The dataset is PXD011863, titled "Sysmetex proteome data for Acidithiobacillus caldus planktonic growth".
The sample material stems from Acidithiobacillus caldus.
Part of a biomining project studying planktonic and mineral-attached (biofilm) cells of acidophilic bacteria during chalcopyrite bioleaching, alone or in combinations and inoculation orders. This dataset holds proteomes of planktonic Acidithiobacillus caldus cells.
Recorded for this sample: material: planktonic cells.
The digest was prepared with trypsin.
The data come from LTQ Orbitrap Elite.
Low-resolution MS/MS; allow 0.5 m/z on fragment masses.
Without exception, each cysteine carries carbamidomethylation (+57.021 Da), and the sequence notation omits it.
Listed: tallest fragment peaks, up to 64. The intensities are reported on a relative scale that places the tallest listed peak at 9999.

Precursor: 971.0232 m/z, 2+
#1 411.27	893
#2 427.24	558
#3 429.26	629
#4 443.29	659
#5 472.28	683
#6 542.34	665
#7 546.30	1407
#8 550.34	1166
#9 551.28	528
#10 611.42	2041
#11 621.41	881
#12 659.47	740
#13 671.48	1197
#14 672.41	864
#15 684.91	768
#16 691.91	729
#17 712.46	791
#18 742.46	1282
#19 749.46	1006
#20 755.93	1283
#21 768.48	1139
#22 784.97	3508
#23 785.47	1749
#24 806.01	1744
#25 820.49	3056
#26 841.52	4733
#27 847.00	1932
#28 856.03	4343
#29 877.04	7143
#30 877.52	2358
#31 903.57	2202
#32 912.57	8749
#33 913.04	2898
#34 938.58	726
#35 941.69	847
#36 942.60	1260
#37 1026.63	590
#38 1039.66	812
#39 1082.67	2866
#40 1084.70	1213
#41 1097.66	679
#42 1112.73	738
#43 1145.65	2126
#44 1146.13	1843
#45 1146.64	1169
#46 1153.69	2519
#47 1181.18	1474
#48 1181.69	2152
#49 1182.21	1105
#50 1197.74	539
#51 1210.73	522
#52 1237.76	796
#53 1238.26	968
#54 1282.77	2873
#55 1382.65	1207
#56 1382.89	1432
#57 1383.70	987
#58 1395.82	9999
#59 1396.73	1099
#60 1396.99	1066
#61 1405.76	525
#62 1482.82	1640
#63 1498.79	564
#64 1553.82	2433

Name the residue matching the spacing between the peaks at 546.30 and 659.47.
The peaks are 113.17 apart, matching leucine or isoleucine (L/I) with residue mass 113.08.

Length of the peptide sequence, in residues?
20 residues in total.

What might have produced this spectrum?
ARQAAITQEIAEISAGAAAV
Certainty: confident

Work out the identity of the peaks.
b4 427.24, y7 546.30, b6 611.42, y8 659.47, b7 712.46, b16^2 806.01, b17^2 841.52, b18^2 877.04, b19^2 912.57, b10 1082.67, b11 1153.69, b12 1282.77, b13 1395.82, b13+i 1396.73, b14 1482.82, b15 1553.82

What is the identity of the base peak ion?
mz=1395.82; ion=b13; description=the first 13 residues (ARQAAITQEIAEI), charge 1+